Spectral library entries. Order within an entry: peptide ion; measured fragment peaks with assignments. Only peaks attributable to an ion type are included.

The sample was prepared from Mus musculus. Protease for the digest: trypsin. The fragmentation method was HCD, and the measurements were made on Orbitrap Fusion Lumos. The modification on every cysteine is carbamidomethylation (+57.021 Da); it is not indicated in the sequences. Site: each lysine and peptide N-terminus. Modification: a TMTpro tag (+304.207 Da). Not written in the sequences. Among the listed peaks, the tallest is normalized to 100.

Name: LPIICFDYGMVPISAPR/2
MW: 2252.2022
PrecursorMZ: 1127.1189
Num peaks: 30
120.081 7 imm F
136.075 5 imm Y
175.119 13 y1
183.149 17 int(PI-CO)
197.128 3 int(VP)
211.144 17 int(PI)
255.145 13 y2-NH3
272.172 8 y2
305.214 59 tag ion
343.209 4 y3
390.303 69 a1
418.298 100 b1
423.133 7 int(CFD)
430.241 6 y4
484.259 3 int(PIIC)
515.352 4 b2
600.441 6 a3
623.351 6 y6-NH3
628.434 17 b3
640.378 21 y6
739.445 5 y7
741.522 4 b4
746.351 4 int(PIICFD)
927.508 10 y9
1090.571 39 y10
1091.575 42 y10 iso1
1205.599 5 y11
1512.688 6 y13
1625.781 4 y14
1835.932 6 y16
Assignment confidence: strong

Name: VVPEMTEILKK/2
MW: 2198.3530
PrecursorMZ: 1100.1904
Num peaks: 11
305.214 36 tag ion
376.289 29 a1
404.283 100 b1
451.321 29 y1
503.352 66 b2
729.443 13 b4
883.621 63 y2
996.708 26 y3
1109.799 15 y4
1203.662 12 b8
1697.011 28 y9
Assignment confidence: very strong

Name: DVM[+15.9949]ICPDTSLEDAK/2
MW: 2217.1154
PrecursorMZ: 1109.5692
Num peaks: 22
305.215 21 tag ion
420.241 100 b1
451.322 52 y1
491.315 36 a2
519.312 45 b2
522.358 85 y2
602.347 41 b3-CH4SO
637.384 33 y3
666.345 47 b3
715.428 27 b4-CH4SO
766.427 29 y4
779.432 19 b4
875.462 34 b5-CH4SO
879.509 17 y5
911.467 20 a5
939.456 21 b5
966.542 20 y6
1067.593 30 y7
1077.566 44 precursor-CH4SO++
1087.542 13 b7-CH4SO
1279.667 47 y9
1439.690 23 y10
Assignment confidence: very strong

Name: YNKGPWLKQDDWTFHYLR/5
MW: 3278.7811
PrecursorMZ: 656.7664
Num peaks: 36
110.071 36 imm H
120.081 23 imm F
136.076 12 imm Y
159.092 42 imm W
175.119 31 y1
256.145 9 int(PW-CO)
284.140 8 int(PW)
285.135 9 int(FH)
288.203 14 y2
294.667 27 y4++
301.130 8 int(HY)
305.215 44 tag ion
368.201 8 y5++
440.283 10 a1
448.199 6 int(FHY)
451.267 42 y3
468.278 19 b1
503.253 7 y7-NH3++
507.816 23 b3++
536.327 100 b4++
571.300 6 y4-NH3
582.321 13 b2
588.326 55 y4
634.060 18 b8+++
677.893 33 b6++
715.089 9 b10+++
734.436 10 b7++
735.395 52 y5
753.431 30 b11+++
791.426 10 int(KQDD)
836.443 46 y6
906.973 11 y11++
1022.522 27 y7
1137.551 17 y8
1252.576 13 y9
1380.633 10 y10
Assignment confidence: very strong

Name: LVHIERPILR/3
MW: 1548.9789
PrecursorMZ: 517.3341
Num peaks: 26
110.071 54 imm H
158.092 8 y1-NH3
175.119 100 y1
237.135 9 int(VH)
251.151 6 int(HI)
305.215 10 tag ion
327.717 51 b3++
390.303 7 a1
418.299 35 b1
448.786 10 b5++
498.341 50 y4
508.804 25 y8-NH3++
511.331 8 precursor-H2O+++
511.659 59 precursor-NH3+++
526.831 13 b6++
558.339 11 y9-NH3++
566.851 17 y9++
631.901 21 b8++
637.415 20 y5-NH3
654.432 30 b3
766.458 53 y6-NH3
879.544 44 y7-NH3
896.560 11 b5
1016.602 34 y8-NH3
1033.631 8 y8
1115.673 14 y9-NH3
Assignment confidence: very strong